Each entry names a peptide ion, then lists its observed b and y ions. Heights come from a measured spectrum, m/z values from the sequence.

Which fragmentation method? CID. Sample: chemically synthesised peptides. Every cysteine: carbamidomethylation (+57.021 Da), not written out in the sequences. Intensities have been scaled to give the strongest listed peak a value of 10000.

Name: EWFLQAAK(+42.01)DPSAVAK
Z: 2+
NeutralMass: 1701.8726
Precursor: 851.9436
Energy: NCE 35
mass: [316.129, 317.218, 388.255, 463.198, 475.287, 564.306, 572.340, 576.282, 620.848, 687.367, 694.383, 704.340, 775.377, 778.891, 787.422, 857.473, 928.510, 999.547, 1016.520, 1127.605, 1131.547, 1240.690, 1315.632, 1386.669, 1387.758, 1485.737, 1556.774]
abundance: [400, 800, 400, 1200, 200, 300, 8101, 800, 500, 10000, 1200, 1500, 2900, 100, 200, 1100, 7900, 9902, 4800, 4099, 3301, 1801, 400, 900, 1100, 2800, 900]
assignment: ["b2", "y3", "y4", "b3", "y5", "y11^2+", "y6", "b4", "y12^2+", "y7", "y13^2+", "b5", "b6", "b14^2+", "y14^2+", "y8", "y9", "y10", "b8", "y11", "b9", "y12", "b11", "b12", "y13", "b13", "b14"]

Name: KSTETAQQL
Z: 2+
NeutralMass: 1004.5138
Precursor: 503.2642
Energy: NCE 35
mass: [216.134, 260.160, 317.182, 373.688, 388.219, 437.717, 446.225, 459.256, 547.272, 560.304, 618.309, 689.346, 746.368, 790.394, 874.427]
abundance: [200, 2000, 300, 2100, 1600, 10000, 4299, 1400, 1600, 1400, 2600, 400, 6099, 200, 3701]
assignment: ["b2", "y2", "b3", "b7^2+", "y3", "b8^2+", "b4", "y4", "b5", "y5", "b6", "y6", "b7", "y7", "b8"]

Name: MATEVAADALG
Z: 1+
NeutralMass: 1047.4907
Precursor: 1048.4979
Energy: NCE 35
mass: [603.281, 674.318, 745.373, 789.345, 860.382, 973.466]
abundance: [300, 400, 200, 900, 4399, 10000]
assignment: ["b6", "b7", "y8", "b8", "b9", "b10"]

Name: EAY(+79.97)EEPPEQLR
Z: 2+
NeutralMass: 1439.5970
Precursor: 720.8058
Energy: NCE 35
mass: [288.203, 370.208, 416.262, 444.117, 545.304, 573.159, 620.766, 642.357, 656.284, 702.202, 739.410, 799.255, 868.452, 896.307, 997.495, 1025.350, 1153.409, 1240.525, 1266.493]
abundance: [200, 200, 600, 200, 200, 400, 400, 1000, 1400, 4199, 10000, 200, 700, 100, 400, 300, 100, 100, 200]
assignment: ["y2", "y6^2+", "y3", "b3", "y4", "b4", "y9^2+", "y5", "y10^2+", "b5", "y6", "b6", "y7", "b7", "y8", "b8", "b9", "y9", "b10"]